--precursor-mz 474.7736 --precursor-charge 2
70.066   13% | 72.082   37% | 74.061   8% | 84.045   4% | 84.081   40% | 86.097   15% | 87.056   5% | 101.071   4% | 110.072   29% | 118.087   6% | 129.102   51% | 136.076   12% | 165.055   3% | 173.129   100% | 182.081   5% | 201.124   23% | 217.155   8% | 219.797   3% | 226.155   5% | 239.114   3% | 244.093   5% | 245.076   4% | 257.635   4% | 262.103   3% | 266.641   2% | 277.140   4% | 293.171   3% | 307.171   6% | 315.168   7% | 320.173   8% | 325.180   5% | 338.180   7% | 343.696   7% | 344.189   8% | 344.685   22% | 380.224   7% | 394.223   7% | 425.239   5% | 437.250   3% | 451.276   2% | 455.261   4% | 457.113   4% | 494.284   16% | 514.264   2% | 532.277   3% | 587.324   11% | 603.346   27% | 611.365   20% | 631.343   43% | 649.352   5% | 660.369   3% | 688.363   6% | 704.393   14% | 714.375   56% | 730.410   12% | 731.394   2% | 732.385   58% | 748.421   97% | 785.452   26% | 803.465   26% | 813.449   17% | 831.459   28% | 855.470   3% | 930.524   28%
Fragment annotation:
ion	m/z
y1	118.087
y2	217.155
y4	455.261
y5	611.365
y6	748.421
b2	201.124
b3	338.180
b4	494.284
b5	631.343
b6	732.385
b7	831.459
y4-H2O	437.250
y6-H2O	730.410
y6-NH3	731.394
b3-H2O	320.173
b5-H2O(2+)	307.171
b6-H2O	714.375
b7-H2O	813.449
a2	173.129
a5	603.346
a6	704.393
a7	803.465
HT internal	239.114
HRHT internal	532.277
imm. V	72.082
imm. T	74.061
imm. L/I	86.097
imm. H	110.072
Peptide: SIHRHTVV (99%)
Mods: none; Chemical formula: C41H69N15O11; Calculated mass: 947.5301 Da; Intensity explained: 67%; Bonds covered: 6 of 7; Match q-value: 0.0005; Source protein: Centromere protein M (CENPM, Q9NSP4); Position in protein: 111-118; Protein's organism: Homo sapiens; Measured neutral mass: 947.533 Da; Order not fixed by the main ion series: S1-I2

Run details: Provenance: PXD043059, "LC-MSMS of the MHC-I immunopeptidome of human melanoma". The analysed material came from Homo sapiens. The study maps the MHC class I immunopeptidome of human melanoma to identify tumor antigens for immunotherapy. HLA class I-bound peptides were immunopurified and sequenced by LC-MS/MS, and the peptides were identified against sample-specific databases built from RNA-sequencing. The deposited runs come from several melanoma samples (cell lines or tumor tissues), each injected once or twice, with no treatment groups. Sample conditions: extract: MHC class I immunoprecipitated peptides. The peptides were measured without protease digestion. Tandem mass spectra were obtained on orbitrap.